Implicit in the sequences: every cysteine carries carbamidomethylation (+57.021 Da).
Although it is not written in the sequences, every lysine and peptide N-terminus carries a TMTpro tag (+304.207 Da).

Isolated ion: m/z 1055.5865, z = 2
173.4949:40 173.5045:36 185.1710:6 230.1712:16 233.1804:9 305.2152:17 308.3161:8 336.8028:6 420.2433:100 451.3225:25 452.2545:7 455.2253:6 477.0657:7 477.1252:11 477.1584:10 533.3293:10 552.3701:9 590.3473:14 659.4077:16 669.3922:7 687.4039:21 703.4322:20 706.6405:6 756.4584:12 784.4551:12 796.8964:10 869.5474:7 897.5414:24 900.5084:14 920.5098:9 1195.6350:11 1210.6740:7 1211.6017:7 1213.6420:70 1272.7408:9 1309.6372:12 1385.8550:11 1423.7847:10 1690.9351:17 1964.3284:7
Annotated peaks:
451.3225  y1
552.3701  y2
756.4584  y4
900.5084  y6
1213.6420  y9
1423.7847  y11
1690.9351  y14
420.2433  b1
687.4039  b4
784.4551  b5
897.5414  b6
1210.6740  b9
1195.6350  y9-H2O
669.3922  b4-H2O
659.4077  a4
869.5474  a6
305.2152  tag ion
Likeliest peptide: N(+0.98)GPLPIPSEGSGFTK
Estimated confidence: near certain
PTMs: deamidation on N1 | Precursor error: -0.9 ppm | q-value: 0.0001 | From protein: Proteasome adapter and scaffold protein ECM29 (Ecpas, Q6PDI5)

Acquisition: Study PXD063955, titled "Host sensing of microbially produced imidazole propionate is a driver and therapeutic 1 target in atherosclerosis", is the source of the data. Organism: Mus musculus. Peptides were generated by digestion with trypsin. Fragmentation by HCD; spectra measured on Orbitrap Fusion.